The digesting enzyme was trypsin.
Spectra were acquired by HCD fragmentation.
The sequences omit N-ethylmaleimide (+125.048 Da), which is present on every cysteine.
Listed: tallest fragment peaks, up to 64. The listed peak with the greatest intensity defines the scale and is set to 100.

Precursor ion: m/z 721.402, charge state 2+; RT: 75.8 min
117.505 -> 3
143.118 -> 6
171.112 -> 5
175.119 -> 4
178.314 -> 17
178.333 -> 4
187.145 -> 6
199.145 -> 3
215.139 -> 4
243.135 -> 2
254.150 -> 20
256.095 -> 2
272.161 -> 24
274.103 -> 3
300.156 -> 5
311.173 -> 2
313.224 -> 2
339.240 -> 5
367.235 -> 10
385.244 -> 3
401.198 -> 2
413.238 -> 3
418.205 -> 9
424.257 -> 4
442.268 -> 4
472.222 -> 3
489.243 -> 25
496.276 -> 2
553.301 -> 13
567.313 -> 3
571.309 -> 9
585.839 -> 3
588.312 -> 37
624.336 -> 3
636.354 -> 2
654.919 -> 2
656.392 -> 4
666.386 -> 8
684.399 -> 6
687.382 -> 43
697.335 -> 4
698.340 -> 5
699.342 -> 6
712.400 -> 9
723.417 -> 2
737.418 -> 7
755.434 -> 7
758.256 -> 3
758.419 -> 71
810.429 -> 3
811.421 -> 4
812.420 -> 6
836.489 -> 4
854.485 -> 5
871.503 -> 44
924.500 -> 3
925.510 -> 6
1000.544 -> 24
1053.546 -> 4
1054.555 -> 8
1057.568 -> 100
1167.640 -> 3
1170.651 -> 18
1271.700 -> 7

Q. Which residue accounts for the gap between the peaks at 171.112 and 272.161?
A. Measured gap 101.049 versus residue mass 101.048: a match to threonine (T).

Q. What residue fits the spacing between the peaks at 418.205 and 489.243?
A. The observed gap, 71.038, agrees with the residue mass of alanine (A), 71.037.

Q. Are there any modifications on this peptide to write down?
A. None.

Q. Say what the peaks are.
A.
- y10, 1057.57
- y7, 758.42
- y8, 871.50
- y6, 687.38
- y5, 588.31
- y4, 489.24
- b3, 272.16
- y9, 1000.54
- b3-18, 254.15
- y11, 1170.65
- b6-18, 553.30
- b4-18, 367.24
- b6, 571.31
- y3, 418.21
- parent-18^2, 712.40
- b7-18, 666.39
- b8-18, 737.42
- y12, 1271.70
- b8, 755.43
- a2, 143.12
- b7, 684.40
- internal LT-28, 187.15
- b2, 171.11
- internal LGE, 300.16
- internal LT, 215.14
- b5-18, 424.26
- y1, 175.12
- b5, 442.27
- b9-18, 836.49
- b4, 385.24
- internal LGEL, 413.24
- y4-17, 472.22
- internal VV, 199.15
- y12^2, 636.35
- internal EL, 243.14

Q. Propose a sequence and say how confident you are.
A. GLTLGELAVVANER (secure, 99%)